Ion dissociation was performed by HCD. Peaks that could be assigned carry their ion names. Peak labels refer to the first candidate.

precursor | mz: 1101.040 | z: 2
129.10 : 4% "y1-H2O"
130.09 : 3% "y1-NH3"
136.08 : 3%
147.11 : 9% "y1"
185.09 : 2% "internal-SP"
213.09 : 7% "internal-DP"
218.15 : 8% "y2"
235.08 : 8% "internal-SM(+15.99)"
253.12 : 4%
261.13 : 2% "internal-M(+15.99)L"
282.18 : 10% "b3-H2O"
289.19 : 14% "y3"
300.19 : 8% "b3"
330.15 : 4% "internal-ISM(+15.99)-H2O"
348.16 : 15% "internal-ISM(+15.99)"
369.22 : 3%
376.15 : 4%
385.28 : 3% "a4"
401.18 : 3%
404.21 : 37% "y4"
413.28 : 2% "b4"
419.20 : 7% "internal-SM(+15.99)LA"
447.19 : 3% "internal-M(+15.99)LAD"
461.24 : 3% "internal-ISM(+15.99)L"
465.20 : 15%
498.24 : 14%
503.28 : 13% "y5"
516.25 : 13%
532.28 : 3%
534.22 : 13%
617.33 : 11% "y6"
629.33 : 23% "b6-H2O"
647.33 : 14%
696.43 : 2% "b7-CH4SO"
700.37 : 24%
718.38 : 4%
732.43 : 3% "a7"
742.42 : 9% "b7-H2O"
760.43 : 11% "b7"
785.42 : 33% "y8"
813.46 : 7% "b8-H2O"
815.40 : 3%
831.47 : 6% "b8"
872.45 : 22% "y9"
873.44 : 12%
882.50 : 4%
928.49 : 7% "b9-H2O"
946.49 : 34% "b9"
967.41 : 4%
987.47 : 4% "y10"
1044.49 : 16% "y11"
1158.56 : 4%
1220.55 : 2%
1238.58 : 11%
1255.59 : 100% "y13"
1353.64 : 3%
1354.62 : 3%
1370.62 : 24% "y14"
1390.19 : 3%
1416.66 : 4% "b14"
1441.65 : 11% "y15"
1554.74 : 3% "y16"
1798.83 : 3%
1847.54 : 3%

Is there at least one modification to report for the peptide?
Yes, this peptide carries oxidation on M6.

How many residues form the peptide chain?
22 residues in total.

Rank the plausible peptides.
#1 ISVISM(+15.99)LADPNGDSPANVDAAK: confident, 99%